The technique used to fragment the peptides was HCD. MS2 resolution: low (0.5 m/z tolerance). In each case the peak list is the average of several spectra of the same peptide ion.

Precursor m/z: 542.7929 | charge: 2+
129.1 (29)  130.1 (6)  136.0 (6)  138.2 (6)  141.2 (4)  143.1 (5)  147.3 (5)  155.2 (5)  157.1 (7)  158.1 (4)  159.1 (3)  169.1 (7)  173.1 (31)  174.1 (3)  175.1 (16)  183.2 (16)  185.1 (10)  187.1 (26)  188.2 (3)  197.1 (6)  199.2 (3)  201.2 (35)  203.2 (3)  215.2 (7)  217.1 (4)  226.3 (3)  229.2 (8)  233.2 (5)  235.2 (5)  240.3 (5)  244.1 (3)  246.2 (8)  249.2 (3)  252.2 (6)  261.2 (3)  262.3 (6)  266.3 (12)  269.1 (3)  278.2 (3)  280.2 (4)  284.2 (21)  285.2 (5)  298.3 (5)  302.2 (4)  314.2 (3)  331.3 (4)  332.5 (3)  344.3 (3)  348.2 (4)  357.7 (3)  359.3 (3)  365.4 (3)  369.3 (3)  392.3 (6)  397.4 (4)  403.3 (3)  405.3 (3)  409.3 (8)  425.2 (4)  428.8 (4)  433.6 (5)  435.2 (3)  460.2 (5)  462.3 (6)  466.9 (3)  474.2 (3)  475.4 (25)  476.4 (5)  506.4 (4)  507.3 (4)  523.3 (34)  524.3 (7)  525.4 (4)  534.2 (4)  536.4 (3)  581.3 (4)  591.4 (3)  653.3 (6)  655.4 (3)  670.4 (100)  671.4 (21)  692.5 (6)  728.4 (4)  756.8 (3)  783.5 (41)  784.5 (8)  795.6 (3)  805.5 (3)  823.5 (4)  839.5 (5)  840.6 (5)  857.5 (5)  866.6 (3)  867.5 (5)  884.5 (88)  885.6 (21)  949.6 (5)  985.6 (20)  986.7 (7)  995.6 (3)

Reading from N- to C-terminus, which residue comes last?
That is arginine (R).

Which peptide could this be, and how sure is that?
VTTLFNYAR
Match probability: 99%
Other possibilities: none close

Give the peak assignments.
| m/z | ion |
|---|---|
| 175.1 | y1 |
| 246.2 | y2 |
| 409.3 | y3 |
| 523.3 | y4 |
| 670.4 | y5 |
| 783.5 | y6 |
| 884.5 | y7 |
| 985.6 | y8 |
| 201.2 | b2 |
| 302.2 | b3 |
| 839.5 | b7 |
| 229.2 | y2-NH3 |
| 653.3 | y5-NH3 |
| 867.5 | y7-NH3 |
| 183.2 | b2-H2O |
| 284.2 | b3-H2O |
| 397.4 | b4-H2O |
| 173.1 | a2 |
| 524.3 | y4 isotope |
| 671.4 | y5 isotope |
| 784.5 | y6 isotope |
| 885.6 | y7 isotope |
| 986.7 | y8 isotope |

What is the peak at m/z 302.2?
The ion b3 gives the peak at m/z 302.2; it corresponds to the first 3 residues (VTT), charge 1+.

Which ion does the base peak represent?
m/z 670.4 is identified as y5, representing the last 5 residues (FNYAR), charge 1+.

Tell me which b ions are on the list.
b2, b3 and b7.

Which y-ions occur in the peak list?
y1, y2, y3, y4, y5, y6, y7 and y8.